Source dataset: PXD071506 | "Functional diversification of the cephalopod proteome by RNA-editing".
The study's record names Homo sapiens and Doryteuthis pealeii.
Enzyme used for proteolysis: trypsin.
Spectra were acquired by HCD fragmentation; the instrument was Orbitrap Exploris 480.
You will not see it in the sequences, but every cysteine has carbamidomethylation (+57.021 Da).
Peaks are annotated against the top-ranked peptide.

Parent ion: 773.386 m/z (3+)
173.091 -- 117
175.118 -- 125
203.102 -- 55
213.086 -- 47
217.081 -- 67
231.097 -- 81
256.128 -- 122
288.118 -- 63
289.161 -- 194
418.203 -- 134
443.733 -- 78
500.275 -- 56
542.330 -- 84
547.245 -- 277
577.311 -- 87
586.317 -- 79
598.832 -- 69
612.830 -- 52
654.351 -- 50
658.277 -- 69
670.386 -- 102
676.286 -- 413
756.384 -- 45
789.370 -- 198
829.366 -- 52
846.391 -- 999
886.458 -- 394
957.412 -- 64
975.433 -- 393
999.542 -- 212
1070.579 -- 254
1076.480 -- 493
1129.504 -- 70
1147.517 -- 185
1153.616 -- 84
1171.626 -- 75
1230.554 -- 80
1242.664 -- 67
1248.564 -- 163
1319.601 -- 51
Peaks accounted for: 173.091 -> internal AT, 175.118 -> y1, 203.102 -> internal TE-CO, 213.086 -> internal TE-H2O, 217.081 -> internal TD, 231.097 -> internal TE, 288.118 -> internal TEG, 289.161 -> y2, 418.203 -> y3, 443.733 -> b8++, 500.275 -> b9++, 542.330 -> b5, 547.245 -> y4, 577.311 -> b11-H2O++, 586.317 -> b11++, 612.830 -> b12-H2O++, 658.277 -> y5-H2O, 670.386 -> b6, 676.286 -> y5, 756.384 -> b15-H2O++, 789.370 -> y6, 829.366 -> y7-NH3, 846.391 -> y7, 886.458 -> b8, 975.433 -> y8, 999.542 -> b9, 1070.579 -> b10, 1076.480 -> y9, 1129.504 -> y10-H2O, 1147.517 -> y10, 1153.616 -> b11-H2O, 1171.626 -> b11, 1230.554 -> y11-H2O, 1242.664 -> b12, 1248.564 -> y11, 1319.601 -> y12
Assignment: KVSNLQTDLATATEGLEEENR
Estimated probability: 99%
Mods: none | Elemental formula: C95H160N28O39 | Theoretical neutral mass: 2317.1397 Da | Protein match: Non-muscle myosin II heavy chain (Q8SWQ7)